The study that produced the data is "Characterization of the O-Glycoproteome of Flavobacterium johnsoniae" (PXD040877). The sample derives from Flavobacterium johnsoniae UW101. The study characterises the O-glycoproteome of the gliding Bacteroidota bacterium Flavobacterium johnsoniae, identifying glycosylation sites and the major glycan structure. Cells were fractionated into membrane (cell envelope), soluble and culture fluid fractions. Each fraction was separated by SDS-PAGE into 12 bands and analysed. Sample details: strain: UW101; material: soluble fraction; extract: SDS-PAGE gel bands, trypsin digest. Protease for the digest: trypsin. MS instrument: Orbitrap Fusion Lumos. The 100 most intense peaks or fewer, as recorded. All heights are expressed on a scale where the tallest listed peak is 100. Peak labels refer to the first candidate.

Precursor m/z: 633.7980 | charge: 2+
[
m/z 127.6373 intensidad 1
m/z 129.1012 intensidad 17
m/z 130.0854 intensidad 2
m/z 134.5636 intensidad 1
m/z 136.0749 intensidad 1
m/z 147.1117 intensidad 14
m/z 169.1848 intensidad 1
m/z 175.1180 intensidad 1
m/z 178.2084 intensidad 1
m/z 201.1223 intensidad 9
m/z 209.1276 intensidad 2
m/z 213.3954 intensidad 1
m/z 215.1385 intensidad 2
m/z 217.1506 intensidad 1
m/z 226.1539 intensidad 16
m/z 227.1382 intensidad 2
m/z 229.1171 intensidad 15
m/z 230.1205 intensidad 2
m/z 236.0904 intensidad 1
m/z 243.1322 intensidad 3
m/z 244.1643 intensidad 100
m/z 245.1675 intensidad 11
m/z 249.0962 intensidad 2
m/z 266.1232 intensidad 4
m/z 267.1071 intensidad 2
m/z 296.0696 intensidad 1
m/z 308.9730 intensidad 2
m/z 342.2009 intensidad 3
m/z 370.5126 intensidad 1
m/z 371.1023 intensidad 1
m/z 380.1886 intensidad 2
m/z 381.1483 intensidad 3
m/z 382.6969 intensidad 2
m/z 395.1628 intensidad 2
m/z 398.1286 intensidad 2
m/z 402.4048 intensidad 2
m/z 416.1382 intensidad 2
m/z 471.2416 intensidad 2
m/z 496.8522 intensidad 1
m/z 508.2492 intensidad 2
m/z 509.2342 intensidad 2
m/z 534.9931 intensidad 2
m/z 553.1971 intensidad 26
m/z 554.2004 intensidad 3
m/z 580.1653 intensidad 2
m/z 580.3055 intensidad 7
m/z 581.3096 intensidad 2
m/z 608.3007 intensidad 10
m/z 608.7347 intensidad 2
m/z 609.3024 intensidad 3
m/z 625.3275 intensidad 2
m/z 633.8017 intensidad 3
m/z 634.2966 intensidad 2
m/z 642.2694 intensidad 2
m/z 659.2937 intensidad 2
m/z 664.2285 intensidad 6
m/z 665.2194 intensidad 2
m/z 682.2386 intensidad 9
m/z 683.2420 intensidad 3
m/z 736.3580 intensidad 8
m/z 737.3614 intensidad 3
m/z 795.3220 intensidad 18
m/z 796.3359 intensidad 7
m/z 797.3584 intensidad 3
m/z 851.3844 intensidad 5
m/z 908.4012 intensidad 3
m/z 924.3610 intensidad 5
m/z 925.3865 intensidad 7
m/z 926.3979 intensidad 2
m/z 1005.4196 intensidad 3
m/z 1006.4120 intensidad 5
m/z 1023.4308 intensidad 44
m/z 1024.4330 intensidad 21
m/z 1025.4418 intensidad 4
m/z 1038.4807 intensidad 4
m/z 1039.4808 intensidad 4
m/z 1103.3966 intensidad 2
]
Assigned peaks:
147.1117 y1
244.1643 y2
266.1232 y5^2
659.2937 y6
925.3865 y8
1038.4807 y9
229.1171 b2
342.2009 b3
471.2416 b4
608.3007 b5
736.3580 b6
851.3844 b7
908.4012 b8
1023.4308 b9
129.1012 y1-H2O
130.0854 y1-NH3
226.1539 y2-H2O
227.1382 y2-NH3
642.2694 y6-NH3
1005.4196 b9-H2O
1006.4120 b9-NH3
201.1223 a2
580.3055 a5
633.8017 p^2
215.1385 internal EI-CO
243.1322 internal EI
249.0962 internal EH-H2O
267.1071 internal EH
380.1886 internal IEH
381.1483 internal HQD
395.1628 internal EHQ
416.1382 internal QDGD
508.2492 internal IEHQ
509.2342 internal EIEH
230.1205 b2 M+1
245.1675 y2 M+1
581.3096 a5 M+1
609.3024 b5 M+1
737.3614 b6 M+1
926.3979 y8 M+1
1024.4330 b9 M+1
1025.4418 b9 M+2
1039.4808 y9 M+1
First choice: VEIEHQDGDPK
Chance of being right: 99%
Mods: none
Precursor error: -5.8 ppm
Intensity explained: 75%
Observed mass: 1265.581 Da
Order taken from the database: V1-E2